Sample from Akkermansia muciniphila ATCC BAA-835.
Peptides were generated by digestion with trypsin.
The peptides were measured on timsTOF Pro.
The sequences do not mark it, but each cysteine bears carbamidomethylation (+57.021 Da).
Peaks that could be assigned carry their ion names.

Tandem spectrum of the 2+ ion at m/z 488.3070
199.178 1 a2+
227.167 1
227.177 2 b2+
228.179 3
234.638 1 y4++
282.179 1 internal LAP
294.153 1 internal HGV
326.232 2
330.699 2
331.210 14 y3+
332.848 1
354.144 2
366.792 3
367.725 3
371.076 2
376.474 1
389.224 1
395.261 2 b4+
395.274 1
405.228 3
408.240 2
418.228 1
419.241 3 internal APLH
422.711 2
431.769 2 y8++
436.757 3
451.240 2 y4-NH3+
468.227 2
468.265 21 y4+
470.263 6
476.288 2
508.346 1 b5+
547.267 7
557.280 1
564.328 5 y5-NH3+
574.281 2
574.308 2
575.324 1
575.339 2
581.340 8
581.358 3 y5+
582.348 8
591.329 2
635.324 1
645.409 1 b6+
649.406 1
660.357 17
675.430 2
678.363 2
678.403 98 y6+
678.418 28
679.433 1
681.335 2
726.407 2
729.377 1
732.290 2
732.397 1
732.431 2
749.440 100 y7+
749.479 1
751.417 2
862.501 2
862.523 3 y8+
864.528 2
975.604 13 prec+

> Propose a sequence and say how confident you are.
LLAPLHGVR
Certainty: 0.99

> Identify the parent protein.
2-C-methyl-D-erythritol 4-phosphate cytidylyltransferase (Amuc_0068, B2ULC4), residues 22 to 30.

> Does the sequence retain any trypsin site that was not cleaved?
Count: 0.

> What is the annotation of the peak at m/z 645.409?
You are looking at b6+ at m/z 645.409, which corresponds to the first 6 residues (LLAPLH), charge 1+.

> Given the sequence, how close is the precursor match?
Calculated m/z: 488.3085; error: -3.2 ppm.